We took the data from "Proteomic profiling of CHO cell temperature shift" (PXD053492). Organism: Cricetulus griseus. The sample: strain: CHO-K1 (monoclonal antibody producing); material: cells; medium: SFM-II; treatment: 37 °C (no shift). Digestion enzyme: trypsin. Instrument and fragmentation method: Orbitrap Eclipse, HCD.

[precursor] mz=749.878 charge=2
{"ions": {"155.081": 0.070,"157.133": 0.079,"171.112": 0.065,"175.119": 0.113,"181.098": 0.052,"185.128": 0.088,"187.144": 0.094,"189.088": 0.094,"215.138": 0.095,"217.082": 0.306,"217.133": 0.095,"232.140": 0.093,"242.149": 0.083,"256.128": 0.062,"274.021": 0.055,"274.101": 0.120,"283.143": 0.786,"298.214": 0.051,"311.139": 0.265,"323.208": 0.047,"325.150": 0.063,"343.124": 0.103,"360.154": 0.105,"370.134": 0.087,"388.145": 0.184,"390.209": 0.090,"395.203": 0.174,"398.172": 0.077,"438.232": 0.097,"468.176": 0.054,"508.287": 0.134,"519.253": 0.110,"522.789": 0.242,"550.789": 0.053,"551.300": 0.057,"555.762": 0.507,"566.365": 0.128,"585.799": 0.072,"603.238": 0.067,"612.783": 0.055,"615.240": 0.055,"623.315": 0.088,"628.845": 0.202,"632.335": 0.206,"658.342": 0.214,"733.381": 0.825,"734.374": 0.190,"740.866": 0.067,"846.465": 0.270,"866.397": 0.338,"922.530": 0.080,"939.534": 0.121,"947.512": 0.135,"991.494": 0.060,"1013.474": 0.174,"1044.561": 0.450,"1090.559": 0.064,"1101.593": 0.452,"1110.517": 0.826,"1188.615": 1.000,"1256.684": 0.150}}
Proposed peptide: YFSGPTITLENTR, probability 99%
Modifications: none
Molecular formula: C67H103N17O22
Bonds covered: 10 of 12
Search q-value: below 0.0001
Source protein: Ubiquitin conjugation factor E4 (Ube4b, A0A9J7GMX7)
Location: 716-728
Species: Cricetulus griseus
Peak assignments:
155.081: internal-GP
175.119: y1
187.144: internal-TI-CO
215.138: internal-TI
256.128: internal-GPT
283.143: a2
311.139: b2
390.209: y3
398.172: b3
519.253: y4
522.789: y9²⁺
551.300: y10²⁺
585.799: y11-H2O²⁺
632.335: y5
733.381: y6
740.866: parent-H2O²⁺
846.465: y7
947.512: y8
1044.561: y9
1101.593: y10
1188.615: y11